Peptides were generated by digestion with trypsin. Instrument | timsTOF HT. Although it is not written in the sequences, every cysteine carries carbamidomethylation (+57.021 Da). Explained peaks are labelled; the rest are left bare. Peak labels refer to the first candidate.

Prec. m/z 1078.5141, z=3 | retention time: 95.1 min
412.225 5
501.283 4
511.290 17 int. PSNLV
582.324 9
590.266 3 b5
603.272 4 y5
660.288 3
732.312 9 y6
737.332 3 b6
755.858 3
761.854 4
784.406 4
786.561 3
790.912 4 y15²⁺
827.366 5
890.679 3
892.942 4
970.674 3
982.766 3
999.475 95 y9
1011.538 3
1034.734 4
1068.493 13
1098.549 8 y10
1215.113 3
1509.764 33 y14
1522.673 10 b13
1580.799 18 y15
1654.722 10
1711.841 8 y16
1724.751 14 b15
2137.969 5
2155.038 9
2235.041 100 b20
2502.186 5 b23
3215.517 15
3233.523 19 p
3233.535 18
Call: NVDNFFQETEQVAMAPSNLVPGIEPSEDR [probable]
Formula: C139H213N37O50S | Calculated monoisotopic mass: 3232.4983 Da | Intensity explained: 72% | Backbone bonds with an ion: 9 of 28 | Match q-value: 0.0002 | Residues whose order the peaks leave open: N1-F5, Q7-A13, P16-L19, P21-I23, P25-R29